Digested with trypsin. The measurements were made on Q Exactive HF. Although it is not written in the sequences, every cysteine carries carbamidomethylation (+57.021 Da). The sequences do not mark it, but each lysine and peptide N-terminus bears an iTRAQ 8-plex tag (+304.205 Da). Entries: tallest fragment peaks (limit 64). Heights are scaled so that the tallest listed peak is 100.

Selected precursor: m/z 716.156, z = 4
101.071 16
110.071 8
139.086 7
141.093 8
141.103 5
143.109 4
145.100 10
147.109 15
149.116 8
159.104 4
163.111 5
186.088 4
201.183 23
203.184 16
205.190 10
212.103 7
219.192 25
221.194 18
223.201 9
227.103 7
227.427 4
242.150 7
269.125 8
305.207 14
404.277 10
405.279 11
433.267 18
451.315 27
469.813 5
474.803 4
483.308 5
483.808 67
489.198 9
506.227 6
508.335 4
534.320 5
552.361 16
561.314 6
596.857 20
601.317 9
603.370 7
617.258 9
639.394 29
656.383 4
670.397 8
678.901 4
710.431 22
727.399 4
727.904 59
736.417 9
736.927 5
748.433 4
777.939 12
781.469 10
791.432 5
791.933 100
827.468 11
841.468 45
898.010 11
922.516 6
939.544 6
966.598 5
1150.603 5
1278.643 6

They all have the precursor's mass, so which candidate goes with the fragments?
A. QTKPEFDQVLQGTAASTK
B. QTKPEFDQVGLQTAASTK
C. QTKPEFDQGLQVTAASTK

A

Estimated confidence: confident
Peak labels:
451.315,y1
552.361,y2
639.394,y3
710.431,y4
781.469,y5
939.544,y7
433.267,b1
534.320,b2
483.808,b3²⁺
596.857,b5²⁺
670.397,b6²⁺
727.904,b7²⁺
791.933,b8²⁺
841.468,b9²⁺
898.010,b10²⁺
922.516,y7-NH3
474.803,b3-H2O²⁺
405.279,a1
186.088,internal-QG
227.103,internal-PE
242.150,internal-LQ
489.198,internal-PEFD
617.258,internal-PEFDQ
101.071,immonium Q